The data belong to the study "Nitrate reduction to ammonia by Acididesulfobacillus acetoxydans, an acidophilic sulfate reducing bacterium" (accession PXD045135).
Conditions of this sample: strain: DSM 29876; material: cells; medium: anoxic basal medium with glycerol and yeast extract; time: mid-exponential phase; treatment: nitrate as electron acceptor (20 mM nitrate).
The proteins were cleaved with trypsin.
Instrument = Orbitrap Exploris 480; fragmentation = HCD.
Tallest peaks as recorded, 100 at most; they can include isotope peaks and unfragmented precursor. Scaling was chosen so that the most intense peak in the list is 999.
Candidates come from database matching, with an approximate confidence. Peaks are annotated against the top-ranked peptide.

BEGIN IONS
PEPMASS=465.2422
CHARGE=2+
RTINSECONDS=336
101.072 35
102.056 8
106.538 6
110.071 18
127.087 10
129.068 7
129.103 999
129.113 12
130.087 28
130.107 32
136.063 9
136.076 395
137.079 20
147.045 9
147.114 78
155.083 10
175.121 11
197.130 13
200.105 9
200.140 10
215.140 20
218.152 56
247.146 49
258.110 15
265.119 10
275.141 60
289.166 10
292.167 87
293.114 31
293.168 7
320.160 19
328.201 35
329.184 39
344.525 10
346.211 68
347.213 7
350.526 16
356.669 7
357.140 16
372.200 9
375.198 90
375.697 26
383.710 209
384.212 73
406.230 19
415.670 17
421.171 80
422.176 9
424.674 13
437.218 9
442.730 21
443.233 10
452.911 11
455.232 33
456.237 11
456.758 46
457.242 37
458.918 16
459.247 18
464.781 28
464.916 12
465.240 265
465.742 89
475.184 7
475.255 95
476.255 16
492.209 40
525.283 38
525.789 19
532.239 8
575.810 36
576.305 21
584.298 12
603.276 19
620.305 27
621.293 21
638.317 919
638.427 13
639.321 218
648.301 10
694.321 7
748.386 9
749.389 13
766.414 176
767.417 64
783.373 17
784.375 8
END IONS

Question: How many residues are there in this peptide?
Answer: The peptide has 7 residues.

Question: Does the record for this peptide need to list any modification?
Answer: No modification to report.

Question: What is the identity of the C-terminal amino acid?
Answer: The residue is lysine (K).

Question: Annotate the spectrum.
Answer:
immonium Q: 101.07
immonium E: 102.06
y1-H2O: 129.10
y1-NH3: 130.09
y1-H2O isotope: 130.11
immonium Y: 136.08
immonium Y isotope: 137.08
y1: 147.11
QA internal: 200.11
y2-H2O: 200.14
y2: 218.15
EQ internal: 258.11
YE-CO internal: 265.12
b2-NH3: 275.14
b2: 292.17
YE internal: 293.11
b2 isotope: 293.17
y3-H2O: 328.20
y3-NH3: 329.18
y3: 346.21
y3 isotope: 347.21
b5++: 356.67
y6-NH3++: 375.20
y6-NH3++ isotope: 375.70
y6++: 383.71
y6++ isotope: 384.21
YEQ internal: 421.17
YEQ internal isotope: 422.18
b3-H2O: 437.22
b3: 455.23
b3 isotope: 456.24
y4-H2O: 457.24
precursor++: 465.24
precursor++ isotope: 465.74
y4: 475.26
y4 isotope: 476.26
YEQA internal: 492.21
y5-H2O: 620.31
y5-NH3: 621.29
y5: 638.32
y5 isotope: 639.32
b5-H2O: 694.32
y6-NH3: 749.39
y6: 766.41
y6 isotope: 767.42
b6: 783.37
b6 isotope: 784.38

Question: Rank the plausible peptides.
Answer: YKYEQAK
Confidence: 0.99